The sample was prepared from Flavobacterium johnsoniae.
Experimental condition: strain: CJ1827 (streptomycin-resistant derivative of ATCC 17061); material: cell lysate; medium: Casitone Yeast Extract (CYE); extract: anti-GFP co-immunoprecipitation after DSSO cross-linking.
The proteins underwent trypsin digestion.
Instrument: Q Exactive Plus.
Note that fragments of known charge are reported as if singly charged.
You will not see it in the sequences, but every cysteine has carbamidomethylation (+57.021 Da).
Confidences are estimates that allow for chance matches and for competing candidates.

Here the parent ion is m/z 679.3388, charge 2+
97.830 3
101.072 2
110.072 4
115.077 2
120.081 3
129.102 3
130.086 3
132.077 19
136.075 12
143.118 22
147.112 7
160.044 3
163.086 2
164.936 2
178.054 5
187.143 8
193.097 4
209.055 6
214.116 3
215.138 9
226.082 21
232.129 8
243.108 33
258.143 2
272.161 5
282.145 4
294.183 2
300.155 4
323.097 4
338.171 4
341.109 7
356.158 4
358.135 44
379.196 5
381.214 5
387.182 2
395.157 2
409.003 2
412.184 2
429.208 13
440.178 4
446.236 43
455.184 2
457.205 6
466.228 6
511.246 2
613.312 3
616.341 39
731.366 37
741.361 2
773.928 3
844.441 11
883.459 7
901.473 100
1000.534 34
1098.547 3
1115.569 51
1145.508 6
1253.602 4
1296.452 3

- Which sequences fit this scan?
  * NQDVGLDGLPSSR (high, 99%)

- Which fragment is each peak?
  {"101.07": "Q immonium", "226.08": "b2-NH3", "243.11": "b2", "341.11": "b3-NH3", "358.14": "b3", "429.21": "y4-NH3", "440.18": "b4-NH3", "446.24": "y4", "457.21": "b4", "613.31": "y12-H2O++", "616.34": "y6", "731.37": "y7", "883.46": "y9-H2O", "901.47": "y9", "1000.53": "y10", "1098.55": "y11-NH3", "1115.57": "y11"}

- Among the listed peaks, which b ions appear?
  b2, b3 and b4.